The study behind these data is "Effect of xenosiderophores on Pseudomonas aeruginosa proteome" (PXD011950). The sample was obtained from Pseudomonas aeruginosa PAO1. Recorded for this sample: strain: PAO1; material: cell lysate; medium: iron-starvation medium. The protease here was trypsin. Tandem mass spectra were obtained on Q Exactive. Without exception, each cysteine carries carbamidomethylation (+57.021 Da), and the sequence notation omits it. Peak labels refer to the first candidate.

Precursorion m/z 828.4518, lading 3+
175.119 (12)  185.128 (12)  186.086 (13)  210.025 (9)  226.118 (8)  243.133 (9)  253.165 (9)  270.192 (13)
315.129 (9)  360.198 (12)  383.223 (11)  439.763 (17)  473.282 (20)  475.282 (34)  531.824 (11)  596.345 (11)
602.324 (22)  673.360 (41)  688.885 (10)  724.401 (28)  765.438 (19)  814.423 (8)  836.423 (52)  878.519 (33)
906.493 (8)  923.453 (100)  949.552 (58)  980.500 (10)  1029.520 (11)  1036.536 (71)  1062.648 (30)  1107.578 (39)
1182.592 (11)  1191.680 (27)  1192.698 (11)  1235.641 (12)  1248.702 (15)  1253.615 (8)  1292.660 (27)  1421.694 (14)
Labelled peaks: 923.45 is y8; 1036.54 is y9; 949.55 is b9; 836.42 is y7; 673.36 is y6; 1107.58 is y10; 475.28 is b9(2+); 878.52 is b8; 1062.65 is b10; 724.40 is b14(2+); 1292.66 is y12; 1191.68 is b11; 602.32 is y5; 473.28 is y4; 765.44 is b7; 439.76 is b8(2+); 1248.70 is b12; 1421.69 is y13; 270.19 is b2; 186.09 is int. GQ; 360.20 is y3; 175.12 is y1; 185.13 is int. AL; 1235.64 is y11; 383.22 is b7(2+); 596.35 is b11(2+); 531.82 is b10(2+); 688.89 is b13(2+); 253.17 is b2-NH3; 315.13 is int. EGQ; 243.13 is int. LE; 226.12 is int. PQ
First choice: LRPQAQALALEGQALSYAELNAR
Posterior probability: 99%
Modified residues: none | Elemental formula: C108H179N33O34 | Precursor mass error: +1.8 ppm | Intensity explained: 91% | Protein match: PvdJ (pvdJ, Q9I181) | Protein's organism: Pseudomonas aeruginosa | Neutral mass: 2482.334 Da | Residues whose order the peaks leave open: L1-R2, P3-A7, N21-A22